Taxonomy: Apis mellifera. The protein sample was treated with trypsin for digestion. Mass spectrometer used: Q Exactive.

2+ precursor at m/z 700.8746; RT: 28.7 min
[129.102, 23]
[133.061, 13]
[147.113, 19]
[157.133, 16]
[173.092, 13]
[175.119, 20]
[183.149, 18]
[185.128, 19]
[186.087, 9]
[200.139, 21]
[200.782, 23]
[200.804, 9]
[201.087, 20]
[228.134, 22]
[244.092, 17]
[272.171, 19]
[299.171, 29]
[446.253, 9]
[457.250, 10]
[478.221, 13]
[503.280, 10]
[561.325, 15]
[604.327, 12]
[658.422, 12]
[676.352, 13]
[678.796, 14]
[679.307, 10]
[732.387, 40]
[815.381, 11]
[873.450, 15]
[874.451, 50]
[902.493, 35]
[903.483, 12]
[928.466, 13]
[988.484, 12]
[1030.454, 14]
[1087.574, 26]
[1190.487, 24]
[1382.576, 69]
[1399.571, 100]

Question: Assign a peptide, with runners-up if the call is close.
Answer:
1. EAIGQGLGATGLGEK (0.99)

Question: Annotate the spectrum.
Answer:
| m/z | ion |
|---|---|
| 129.102 | y1-H2O |
| 147.113 | y1 |
| 173.092 | a2 |
| 201.087 | b2 |
| 228.134 | internal GLG |
| 299.171 | internal IGQ |
| 503.280 | y5 |
| 604.327 | y6 |
| 732.387 | y8 |
| 902.493 | y10 |
| 1087.574 | y12 |

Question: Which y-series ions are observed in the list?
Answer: y1, y5, y6, y8, y10 and y12.